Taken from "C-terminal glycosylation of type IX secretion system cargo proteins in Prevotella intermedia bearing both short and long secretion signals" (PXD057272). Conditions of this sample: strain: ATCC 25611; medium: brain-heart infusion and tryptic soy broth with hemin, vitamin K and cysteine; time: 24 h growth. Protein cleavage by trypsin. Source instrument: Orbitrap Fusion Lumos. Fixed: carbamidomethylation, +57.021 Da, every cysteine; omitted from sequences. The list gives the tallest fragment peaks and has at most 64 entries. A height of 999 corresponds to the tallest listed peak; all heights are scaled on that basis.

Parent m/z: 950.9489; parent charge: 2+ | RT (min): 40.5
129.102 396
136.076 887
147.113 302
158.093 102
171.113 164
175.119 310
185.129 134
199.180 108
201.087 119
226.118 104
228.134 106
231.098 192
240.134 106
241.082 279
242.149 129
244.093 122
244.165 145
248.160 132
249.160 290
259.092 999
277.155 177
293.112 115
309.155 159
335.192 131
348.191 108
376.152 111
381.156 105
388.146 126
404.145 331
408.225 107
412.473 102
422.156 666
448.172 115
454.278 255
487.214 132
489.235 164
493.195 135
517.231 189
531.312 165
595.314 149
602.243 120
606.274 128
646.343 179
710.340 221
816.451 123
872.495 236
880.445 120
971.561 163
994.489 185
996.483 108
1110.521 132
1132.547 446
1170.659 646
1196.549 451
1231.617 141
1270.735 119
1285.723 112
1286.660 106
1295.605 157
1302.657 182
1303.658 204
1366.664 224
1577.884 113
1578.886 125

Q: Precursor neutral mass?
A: Result 1899.883 Da; calc: (m/z − 1.00728) × 2.

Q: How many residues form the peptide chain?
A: Its length is 17 residues.

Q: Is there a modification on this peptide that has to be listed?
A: Yes, the peptide carries oxidation on M13.

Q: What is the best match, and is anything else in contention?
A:
1) EEYIAVSDNAVDM(+15.99)LSTK: 0.99

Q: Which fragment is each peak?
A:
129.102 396 y1-H2O
136.076 887 imm. Y
147.113 302 y1
158.093 102 unknown
171.113 164 internal AV
175.119 310 unknown
185.129 134 internal IA
199.180 108 unknown
201.087 119 unknown
226.118 104 unknown
228.134 106 unknown
231.098 192 a2
240.134 106 unknown
241.082 279 b2-H2O
242.149 129 unknown
244.093 122 unknown
244.165 145 unknown
248.160 132 y2
249.160 290 internal YI-CO
259.092 999 b2
277.155 177 internal YI
293.112 115 internal EY
309.155 159 unknown
335.192 131 y3
348.191 108 internal YIA
376.152 111 internal DM(+15.99)L
381.156 105 unknown
388.146 126 internal SDNA
404.145 331 b3-H2O
408.225 107 unknown
412.473 102 unknown
422.156 666 b3
448.172 115 unknown
454.278 255 unknown
487.214 132 unknown
489.235 164 y9-NH3^2
493.195 135 unknown
517.231 189 b4-H2O
531.312 165 y5-CH4SO
595.314 149 y5
602.243 120 unknown
606.274 128 b5
646.343 179 y6-CH4SO
710.340 221 y6
816.451 123 y8-CH4SO
872.495 236 unknown
880.445 120 y8
971.561 163 unknown
994.489 185 y9
996.483 108 unknown
1110.521 132 unknown
1132.547 446 y11-CH4SO
1170.659 646 unknown
1196.549 451 y11
1231.617 141 y12-CH4SO
1270.735 119 unknown
1285.723 112 unknown
1286.660 106 unknown
1295.605 157 y12
1302.657 182 y13-CH4SO
1303.658 204 y13-CH4SO 13C
1366.664 224 y13
1577.884 113 unknown
1578.886 125 unknown

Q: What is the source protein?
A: Leucine-rich repeat domain-containing protein (D2S45_08595, A0A3R7VW33), residues 756 to 772; the same sequence is also encoded elsewhere (other genes: 2).

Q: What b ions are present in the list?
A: b2, b3 and b5.